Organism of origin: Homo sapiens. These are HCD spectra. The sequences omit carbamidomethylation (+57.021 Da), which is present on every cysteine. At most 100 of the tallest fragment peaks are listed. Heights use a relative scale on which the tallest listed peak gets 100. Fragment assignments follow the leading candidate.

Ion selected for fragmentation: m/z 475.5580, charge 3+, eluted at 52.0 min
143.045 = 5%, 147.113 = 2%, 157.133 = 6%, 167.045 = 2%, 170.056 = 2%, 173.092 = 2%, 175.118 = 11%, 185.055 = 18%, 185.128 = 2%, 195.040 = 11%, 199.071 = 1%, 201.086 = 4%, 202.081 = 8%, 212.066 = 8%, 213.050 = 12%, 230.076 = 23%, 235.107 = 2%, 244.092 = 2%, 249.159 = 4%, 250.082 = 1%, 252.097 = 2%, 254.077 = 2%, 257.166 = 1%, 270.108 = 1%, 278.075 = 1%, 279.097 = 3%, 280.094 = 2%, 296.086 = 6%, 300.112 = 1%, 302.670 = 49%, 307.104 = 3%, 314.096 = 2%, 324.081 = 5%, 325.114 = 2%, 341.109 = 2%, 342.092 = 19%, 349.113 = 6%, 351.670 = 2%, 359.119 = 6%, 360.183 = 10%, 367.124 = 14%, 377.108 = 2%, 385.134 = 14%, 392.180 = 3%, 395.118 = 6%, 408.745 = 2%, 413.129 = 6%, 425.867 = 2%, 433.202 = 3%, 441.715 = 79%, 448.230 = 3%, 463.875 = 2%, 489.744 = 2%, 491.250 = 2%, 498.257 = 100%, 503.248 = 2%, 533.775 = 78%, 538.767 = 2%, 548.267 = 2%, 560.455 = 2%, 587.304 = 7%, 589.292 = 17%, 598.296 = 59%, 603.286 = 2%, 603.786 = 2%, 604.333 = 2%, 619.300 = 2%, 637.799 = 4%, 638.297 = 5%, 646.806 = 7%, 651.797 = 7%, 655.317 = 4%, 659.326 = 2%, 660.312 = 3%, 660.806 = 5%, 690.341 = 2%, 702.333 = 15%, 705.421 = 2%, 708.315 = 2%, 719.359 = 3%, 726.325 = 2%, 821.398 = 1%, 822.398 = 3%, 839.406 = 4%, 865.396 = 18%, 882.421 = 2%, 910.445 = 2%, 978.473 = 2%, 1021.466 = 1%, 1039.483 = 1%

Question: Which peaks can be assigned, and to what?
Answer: 175.12 y1 +R, 491.25 y3 +CR, 604.33 y4 +I, 302.67 y4²⁺, 719.36 y5 +D, 360.18 y5²⁺, 882.42 y6 +Y, 441.72 y6²⁺, 498.26 y7²⁺ +I, 533.78 y8²⁺ +A, 598.30 y9²⁺ +E, 655.32 y10²⁺ +N, 230.08 b2 +DN, 359.12 b3 +E, 587.30 y4-NH3, 702.33 y5-NH3, 351.67 y5-NH3²⁺, 865.40 y6-NH3, 433.20 y6-NH3²⁺, 978.47 y7-NH3, 489.74 y7-NH3²⁺, 589.29 y9-H2O²⁺, 646.81 y10-NH3²⁺, 212.07 b2-H2O, 213.05 b2-NH3, 341.11 b3-H2O, 342.09 b3-NH3, 413.13 b4-NH3, 202.08 a2, 157.13 internal AI-CO, 173.09 internal EA-CO, 185.13 internal AI, 201.09 internal EA, 244.09 internal NE, 279.10 internal YD, 392.18 internal IYD

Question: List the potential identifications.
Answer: DNEAIYDICRR (0.99)